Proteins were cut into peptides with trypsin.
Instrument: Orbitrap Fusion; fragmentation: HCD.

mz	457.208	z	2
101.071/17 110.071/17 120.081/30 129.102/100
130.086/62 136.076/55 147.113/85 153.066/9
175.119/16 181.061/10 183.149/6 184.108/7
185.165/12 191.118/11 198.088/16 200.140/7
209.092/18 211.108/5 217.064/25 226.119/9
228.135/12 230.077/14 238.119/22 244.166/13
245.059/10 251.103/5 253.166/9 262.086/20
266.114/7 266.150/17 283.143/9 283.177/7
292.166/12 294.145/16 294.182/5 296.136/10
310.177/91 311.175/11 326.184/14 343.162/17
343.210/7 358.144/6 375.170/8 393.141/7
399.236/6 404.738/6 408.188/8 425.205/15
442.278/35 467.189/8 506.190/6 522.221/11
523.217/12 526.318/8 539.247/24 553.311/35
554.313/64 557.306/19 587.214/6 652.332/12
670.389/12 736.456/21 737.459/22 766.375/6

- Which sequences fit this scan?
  {"M[+15.9949]NLNDYK": 0.99}

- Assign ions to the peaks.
  y1-H2O at 129.102; y2 at 310.177; y1 at 147.113; y1-NH3 at 130.086; imm. Y at 136.076; y4 at 539.247; b2 at 262.086; internal LND at 343.162; b2-CH4SO at 198.088; y3 at 425.205; y5 at 652.332; y2-H2O at 292.166; y4-NH3 at 522.221; b2-NH3 at 245.059; b3 at 375.170; internal NDY at 393.141; b5-NH3 at 587.214; b3-NH3 at 358.144; y6 at 766.375

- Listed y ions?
  y1, y2, y3, y4, y5 and y6.

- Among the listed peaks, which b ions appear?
  b2 and b3.